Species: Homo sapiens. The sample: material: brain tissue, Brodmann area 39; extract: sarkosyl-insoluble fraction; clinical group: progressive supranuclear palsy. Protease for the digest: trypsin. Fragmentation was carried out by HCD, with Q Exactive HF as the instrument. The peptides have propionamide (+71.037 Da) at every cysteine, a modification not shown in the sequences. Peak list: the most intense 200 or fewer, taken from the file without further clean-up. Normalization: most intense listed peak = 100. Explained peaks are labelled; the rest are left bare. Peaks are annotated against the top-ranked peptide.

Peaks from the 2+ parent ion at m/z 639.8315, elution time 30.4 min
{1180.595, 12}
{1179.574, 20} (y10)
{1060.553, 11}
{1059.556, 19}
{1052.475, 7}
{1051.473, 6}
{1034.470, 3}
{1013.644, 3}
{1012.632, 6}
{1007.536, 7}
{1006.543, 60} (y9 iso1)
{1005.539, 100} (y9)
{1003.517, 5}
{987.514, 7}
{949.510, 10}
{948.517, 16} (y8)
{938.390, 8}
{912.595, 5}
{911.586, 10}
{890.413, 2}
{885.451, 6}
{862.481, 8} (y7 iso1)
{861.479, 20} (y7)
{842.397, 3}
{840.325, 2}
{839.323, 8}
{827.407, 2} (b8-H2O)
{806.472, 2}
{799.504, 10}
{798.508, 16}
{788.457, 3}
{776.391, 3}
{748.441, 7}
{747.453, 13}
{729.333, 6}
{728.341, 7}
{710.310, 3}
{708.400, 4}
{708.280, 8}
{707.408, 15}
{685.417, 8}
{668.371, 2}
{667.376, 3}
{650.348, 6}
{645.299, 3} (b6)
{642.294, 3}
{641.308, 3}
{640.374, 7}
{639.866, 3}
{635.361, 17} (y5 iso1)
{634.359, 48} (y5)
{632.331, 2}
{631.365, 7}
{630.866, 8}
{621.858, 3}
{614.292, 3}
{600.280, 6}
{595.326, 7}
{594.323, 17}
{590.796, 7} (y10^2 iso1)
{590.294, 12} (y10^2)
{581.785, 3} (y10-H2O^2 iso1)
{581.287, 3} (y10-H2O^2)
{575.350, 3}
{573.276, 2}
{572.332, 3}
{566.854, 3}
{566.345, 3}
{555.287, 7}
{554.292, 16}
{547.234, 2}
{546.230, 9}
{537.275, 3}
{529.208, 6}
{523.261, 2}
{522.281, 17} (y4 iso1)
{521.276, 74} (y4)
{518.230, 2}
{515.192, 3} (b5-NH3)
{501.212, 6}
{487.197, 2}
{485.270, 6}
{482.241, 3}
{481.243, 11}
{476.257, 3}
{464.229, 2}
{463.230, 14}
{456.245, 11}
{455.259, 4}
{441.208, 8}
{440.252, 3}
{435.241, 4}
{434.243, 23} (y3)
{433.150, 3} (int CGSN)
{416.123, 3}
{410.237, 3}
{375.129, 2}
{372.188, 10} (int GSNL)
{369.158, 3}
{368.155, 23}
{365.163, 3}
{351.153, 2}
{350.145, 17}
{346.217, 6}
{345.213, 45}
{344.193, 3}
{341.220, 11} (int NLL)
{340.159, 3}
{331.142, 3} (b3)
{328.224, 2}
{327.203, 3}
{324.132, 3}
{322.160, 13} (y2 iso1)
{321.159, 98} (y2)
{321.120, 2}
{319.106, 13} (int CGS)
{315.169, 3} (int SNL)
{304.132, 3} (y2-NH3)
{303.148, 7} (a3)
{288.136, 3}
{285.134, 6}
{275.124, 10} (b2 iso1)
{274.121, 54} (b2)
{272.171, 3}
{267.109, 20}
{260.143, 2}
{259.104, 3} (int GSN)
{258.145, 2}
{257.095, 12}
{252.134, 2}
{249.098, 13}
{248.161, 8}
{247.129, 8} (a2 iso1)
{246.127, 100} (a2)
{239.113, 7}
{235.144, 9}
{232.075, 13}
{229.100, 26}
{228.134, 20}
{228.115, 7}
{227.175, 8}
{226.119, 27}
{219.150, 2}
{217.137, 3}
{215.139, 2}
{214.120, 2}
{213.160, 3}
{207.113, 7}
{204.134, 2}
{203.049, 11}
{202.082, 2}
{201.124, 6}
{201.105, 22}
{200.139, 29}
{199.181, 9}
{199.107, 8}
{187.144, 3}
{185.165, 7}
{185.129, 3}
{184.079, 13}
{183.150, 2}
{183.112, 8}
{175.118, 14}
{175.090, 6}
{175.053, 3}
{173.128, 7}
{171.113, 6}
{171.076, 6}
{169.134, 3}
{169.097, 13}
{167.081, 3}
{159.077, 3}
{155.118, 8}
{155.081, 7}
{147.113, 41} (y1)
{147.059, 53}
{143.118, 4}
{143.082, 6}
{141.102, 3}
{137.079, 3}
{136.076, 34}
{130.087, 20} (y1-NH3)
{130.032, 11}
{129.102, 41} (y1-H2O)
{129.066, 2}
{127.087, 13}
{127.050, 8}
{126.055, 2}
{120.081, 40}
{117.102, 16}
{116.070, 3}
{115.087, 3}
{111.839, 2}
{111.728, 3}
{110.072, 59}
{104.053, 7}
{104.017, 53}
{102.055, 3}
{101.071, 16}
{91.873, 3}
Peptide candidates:
1. VCGSNLLSICK - very high, 99%
Precursor mass error: +1.0 ppm
Intensity explained: 39%
Backbone bonds with an ion: 9 of 10
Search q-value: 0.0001
Protein's organism: Homo sapiens
Precursor neutral mass: 1277.648 Da